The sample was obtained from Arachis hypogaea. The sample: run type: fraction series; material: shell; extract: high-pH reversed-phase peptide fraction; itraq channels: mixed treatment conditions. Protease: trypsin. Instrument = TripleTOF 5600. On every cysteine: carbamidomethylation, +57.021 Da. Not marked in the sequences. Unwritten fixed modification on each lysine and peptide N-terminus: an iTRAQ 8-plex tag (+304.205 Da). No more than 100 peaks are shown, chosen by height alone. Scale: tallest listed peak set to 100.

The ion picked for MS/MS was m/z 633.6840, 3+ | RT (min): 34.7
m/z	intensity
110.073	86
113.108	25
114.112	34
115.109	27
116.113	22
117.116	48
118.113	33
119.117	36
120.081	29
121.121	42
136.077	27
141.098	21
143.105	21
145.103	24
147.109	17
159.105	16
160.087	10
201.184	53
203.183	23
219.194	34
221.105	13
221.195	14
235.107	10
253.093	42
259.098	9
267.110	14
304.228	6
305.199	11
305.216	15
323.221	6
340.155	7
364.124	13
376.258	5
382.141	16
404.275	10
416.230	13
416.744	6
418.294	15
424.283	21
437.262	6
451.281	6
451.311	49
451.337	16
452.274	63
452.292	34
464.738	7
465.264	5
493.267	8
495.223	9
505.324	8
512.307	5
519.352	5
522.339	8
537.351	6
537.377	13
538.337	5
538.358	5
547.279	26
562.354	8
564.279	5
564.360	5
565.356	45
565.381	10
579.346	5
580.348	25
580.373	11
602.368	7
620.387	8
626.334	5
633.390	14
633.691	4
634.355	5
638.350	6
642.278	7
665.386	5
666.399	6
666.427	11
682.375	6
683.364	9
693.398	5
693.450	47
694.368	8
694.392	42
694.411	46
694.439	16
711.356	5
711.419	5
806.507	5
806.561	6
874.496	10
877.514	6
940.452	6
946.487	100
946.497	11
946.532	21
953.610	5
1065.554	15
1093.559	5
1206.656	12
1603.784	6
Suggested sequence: FLEHDFLLEK [80%]; FIEHDFLLEK [20%]
Precursor neutral mass: 1898.030 Da
Fragment annotation, assuming the first:
immonium H	110.07
reporter ion	113.11
reporter ion	114.11
reporter ion	115.11
reporter ion	116.11
reporter ion	117.12
reporter ion	118.11
reporter ion	119.12
reporter ion	121.12
b4++	416.23
a1+	424.28
y1+	451.31
b1+	452.27
b5-H2O++	464.74
a2+	537.38
b6++	547.28
y2-H2O+	562.35
b2+	565.36
y2+	580.35
a3+	666.40
y3+	693.45
b3+	694.41
b5+	946.50
y5+	953.61
b6+	1093.56
b7+	1206.66